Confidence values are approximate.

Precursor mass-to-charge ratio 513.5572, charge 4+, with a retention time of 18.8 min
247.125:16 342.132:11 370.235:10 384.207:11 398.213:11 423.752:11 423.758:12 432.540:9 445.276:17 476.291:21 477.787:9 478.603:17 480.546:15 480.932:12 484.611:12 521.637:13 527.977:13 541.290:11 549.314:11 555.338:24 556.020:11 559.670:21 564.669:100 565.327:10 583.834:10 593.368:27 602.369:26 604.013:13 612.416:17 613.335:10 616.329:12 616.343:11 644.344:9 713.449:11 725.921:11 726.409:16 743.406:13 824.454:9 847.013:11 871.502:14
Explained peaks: 247.13 (y2); 564.67 (b14 3+); 602.37 (b15 3+); 604.01 (y15 3+); 612.42 (b5); 644.34 (y5); 743.41 (y6); 871.50 (y7)
Peptide: LKKKNPDEVKKVFHILD (good)
Calculated mass: 2050.1939 Da; Error: +2.8 ppm; Share of listed intensity explained: 33%; Backbone bonds with an ion: 7 of 16; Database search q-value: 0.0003; Protein's organism: Mus musculus; Residues whose order the peaks leave open: L1-K2, K3-N5, P6-K10, F13-H14, L16-D17

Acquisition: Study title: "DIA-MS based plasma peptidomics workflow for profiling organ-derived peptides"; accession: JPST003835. The sample under study is from Mus musculus. Experimental condition: material: muscle; extract: endogenous peptide extract. The peptides were measured without protease digestion. The instrument in this experiment was timsTOF HT.